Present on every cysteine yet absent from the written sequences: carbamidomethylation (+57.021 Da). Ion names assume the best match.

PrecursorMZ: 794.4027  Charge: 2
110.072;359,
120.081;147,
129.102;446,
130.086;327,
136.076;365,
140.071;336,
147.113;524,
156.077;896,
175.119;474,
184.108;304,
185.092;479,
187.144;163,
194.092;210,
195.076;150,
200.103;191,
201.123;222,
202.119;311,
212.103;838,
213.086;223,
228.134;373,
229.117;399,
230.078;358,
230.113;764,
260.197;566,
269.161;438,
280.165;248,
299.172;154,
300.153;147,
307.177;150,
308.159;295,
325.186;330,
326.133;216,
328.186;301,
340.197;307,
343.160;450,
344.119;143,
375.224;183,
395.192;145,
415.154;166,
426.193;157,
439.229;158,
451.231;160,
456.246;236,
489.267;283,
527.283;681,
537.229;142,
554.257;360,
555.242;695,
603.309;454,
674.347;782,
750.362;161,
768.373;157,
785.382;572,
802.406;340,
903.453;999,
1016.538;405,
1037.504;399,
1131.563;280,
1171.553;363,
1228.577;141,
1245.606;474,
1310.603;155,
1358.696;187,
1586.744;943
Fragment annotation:
y1 147.11
y2 260.20
y3 375.22
y4 489.27
y5 603.31
y6 674.35
y7 802.41
y8 903.45
y9 1016.54
y10 1131.56
y11 1245.61
y12 1358.70
b2 230.11
y1-18 129.10
y1-17 130.09
y11-17 1228.58
b2-18 212.10
b2-17 213.09
b3-18 325.19
b4-18 439.23
b5-18 554.26
b5-17 555.24
b12-18 1310.60
a2 202.12
int QA 200.10
int DL-28 201.12
int IN 228.13
int DL 229.12
int ND 230.08
int IND 343.16
int NND 344.12
int ANND 415.15
int INDL 456.25
Assignment: QTINDLTQANNDLK (confidence 0.99)
Modifications: none
Elemental formula: C65H110N20O26
Precursor neutral mass: 1586.791 Da

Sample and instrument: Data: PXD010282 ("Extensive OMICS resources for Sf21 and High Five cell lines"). Organisms in this study: Spodoptera frugiperda and Trichoplusia ni. The sample: strain: Sf21; material: cells; extract: tryptic peptides, high pH reversed-phase prefractionated; method: MaxQuant Andromeda peak list, HCD FTMS. enzyme=trypsin. Charge deconvolution was applied to those fragments whose charge was readable.